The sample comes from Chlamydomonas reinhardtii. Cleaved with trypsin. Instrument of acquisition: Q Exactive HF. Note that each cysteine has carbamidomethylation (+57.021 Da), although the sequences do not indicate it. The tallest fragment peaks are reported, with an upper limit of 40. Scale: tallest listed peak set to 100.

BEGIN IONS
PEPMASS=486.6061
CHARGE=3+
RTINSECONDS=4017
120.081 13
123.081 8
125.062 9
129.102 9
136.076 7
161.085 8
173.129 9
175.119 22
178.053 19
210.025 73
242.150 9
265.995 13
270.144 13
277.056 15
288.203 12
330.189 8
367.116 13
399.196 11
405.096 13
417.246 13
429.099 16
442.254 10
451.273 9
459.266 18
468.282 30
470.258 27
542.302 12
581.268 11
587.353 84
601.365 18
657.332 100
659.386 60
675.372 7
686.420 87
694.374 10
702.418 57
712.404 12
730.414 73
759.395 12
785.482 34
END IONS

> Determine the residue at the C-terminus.
R (arginine).

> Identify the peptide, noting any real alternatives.
RVSAQDVTLAELR (0.99)

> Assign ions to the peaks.
- 120.081: b2-NH3(2+)
- 175.119: y1
- 288.203: y2
- 417.246: y3
- 542.302: b5
- 601.365: y5
- 657.332: b6
- 702.418: y6

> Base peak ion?
m/z 657.332 represents b6, namely the first 6 residues (RVSAQD), charge 1+.

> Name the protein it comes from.
DUF1421 domain-containing protein (CHLRE_13g590650v5, A0A2K3D123), residues 105 to 117.